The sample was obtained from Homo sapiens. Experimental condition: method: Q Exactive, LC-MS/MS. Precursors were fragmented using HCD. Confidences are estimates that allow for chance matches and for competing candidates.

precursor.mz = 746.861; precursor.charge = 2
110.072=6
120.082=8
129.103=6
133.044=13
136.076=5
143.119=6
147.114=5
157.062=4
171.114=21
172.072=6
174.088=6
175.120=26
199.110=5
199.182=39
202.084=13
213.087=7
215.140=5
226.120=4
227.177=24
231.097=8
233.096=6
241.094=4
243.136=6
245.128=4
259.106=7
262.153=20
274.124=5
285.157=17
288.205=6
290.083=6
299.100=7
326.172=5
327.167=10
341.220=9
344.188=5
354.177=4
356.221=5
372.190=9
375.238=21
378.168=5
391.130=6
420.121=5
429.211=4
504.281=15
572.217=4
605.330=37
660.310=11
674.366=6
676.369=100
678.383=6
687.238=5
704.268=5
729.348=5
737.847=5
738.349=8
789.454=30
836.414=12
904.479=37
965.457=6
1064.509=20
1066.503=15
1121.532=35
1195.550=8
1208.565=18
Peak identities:
| m/z | ion |
|---|---|
| 133.04 | C(cam) immonium |
| 143.12 | a2 |
| 171.11 | b2 |
| 172.07 | internal-GN |
| 174.09 | internal-NS-CO |
| 175.12 | y1 |
| 202.08 | internal-NS |
| 213.09 | internal-TE-H2O |
| 215.14 | internal-EL-CO |
| 231.10 | internal-TE |
| 241.09 | internal-GNS-H2O |
| 243.14 | internal-EL |
| 245.13 | y2-NH3 |
| 259.11 | internal-GNS |
| 262.15 | y2 |
| 285.16 | b3 |
| 354.18 | b4-H2O |
| 372.19 | b4 |
| 375.24 | y3 |
| 420.12 | internal-SGC[+57.0215]D |
| 429.21 | b5 |
| 504.28 | y4 |
| 572.22 | b6-NH3 |
| 605.33 | y5 |
| 676.37 | y6 |
| 687.24 | b7-NH3 |
| 704.27 | b7 |
| 738.35 | precursor-NH3++ |
| 789.45 | y7 |
| 904.48 | y8 |
| 1064.51 | y9 |
| 1121.53 | y10 |
| 1208.57 | y11 |
Peptide candidates:
1) LGNSGC[+57.0215]DIATELSR, 99%
Modifications: carbamidomethylation on C6; Molecular formula: C59H101N19O24S; Theoretical neutral mass: 1491.6988 Da; Matched intensity: 68%; Order not shown by the fragments: L1-G2